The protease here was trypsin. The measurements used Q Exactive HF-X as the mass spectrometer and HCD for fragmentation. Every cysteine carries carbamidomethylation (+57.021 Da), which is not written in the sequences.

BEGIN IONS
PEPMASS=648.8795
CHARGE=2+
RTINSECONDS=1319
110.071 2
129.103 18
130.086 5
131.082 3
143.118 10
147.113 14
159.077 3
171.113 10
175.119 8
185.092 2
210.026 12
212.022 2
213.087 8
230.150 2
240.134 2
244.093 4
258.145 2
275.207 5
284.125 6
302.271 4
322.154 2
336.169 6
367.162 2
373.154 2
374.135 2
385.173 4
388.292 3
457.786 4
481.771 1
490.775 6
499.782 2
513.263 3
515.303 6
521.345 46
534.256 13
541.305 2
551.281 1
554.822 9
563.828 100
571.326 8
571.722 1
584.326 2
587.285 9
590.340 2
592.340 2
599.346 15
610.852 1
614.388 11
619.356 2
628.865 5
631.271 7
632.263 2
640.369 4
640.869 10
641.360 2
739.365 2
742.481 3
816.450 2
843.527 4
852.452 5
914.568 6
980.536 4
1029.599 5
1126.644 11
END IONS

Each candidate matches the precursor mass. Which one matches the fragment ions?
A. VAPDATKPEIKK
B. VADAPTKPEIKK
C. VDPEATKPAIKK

A - VAPDATKPEIKK. The b and y ion matches total 14 for A, 10 for B and 4 for C.

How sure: secure
What each peak is:
147.113: y1
275.207: y2
388.292: y3
614.388: y5
742.481: y6
843.527: y7
914.568: y8
457.786: y8²⁺
1029.599: y9
515.303: y9²⁺
1126.644: y10
563.828: y10²⁺
599.346: y11²⁺
171.113: b2
129.103: y1-H2O
130.086: y1-NH3
554.822: y10-H2O²⁺
590.340: y11-H2O²⁺
143.118: a2
640.369: precursor-NH3²⁺
185.092: int. PD-CO
213.087: int. PD
230.150: int. TK
284.125: int. APD
385.173: int. PDAT
513.263: int. PDATK